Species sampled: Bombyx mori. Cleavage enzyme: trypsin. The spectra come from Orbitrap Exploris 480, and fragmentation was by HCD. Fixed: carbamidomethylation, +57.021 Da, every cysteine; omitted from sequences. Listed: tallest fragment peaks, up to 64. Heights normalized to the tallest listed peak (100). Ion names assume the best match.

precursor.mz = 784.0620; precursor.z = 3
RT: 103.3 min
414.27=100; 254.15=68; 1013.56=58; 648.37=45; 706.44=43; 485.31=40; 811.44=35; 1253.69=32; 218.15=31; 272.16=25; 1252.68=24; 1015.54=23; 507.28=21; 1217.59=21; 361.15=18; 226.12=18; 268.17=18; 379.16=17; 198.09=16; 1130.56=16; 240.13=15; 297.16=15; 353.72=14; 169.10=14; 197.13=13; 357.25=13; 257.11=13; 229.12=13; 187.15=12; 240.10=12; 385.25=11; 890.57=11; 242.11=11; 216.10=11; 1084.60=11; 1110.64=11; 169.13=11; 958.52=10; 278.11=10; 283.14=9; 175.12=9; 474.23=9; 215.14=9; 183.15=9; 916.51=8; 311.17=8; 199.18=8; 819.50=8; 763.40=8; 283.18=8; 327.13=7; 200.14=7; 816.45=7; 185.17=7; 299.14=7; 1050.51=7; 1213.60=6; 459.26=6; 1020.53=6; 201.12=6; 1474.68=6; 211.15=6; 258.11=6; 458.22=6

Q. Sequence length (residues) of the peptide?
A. Number of residues: 21.

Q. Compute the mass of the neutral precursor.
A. From (m/z − 1.00728) × 3 we get 2349.164 Da.

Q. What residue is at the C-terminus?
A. Lysine, K.

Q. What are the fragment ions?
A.
y2: 218.15
y4: 414.27
y5: 485.31
y6: 648.37
y7: 811.44
y10: 1130.56
y11: 1217.59
y13: 1474.68
b3: 272.16
b4: 385.25
b7: 763.40
y2-H2O: 200.14
y2-NH3: 201.12
b3-H2O: 254.15
a4: 357.25
internal AP: 169.10
internal PV-CO: 169.13
internal TI-CO: 187.15
internal PV: 197.13
internal NT-H2O: 198.09
internal TI: 215.14
internal NT: 216.10
internal EQ-H2O: 240.10
internal EQ: 258.11
internal APV: 268.17
internal YN: 278.11
internal YY-CO: 299.14
internal YY: 327.13
internal YNT-H2O: 361.15
internal YNT: 379.16
internal NTIE: 458.22

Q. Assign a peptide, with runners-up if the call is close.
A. {"ASLIYNTIEQSN[Deamidated]GFYYAPVAK": "very strong"}

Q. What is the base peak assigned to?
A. The annotation at m/z 414.27 is y4, which stands for the last 4 residues (PVAK), charge 1+.

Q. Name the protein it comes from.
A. Phosphoserine aminotransferase (692964, Q2F5M8), residues 270 to 290.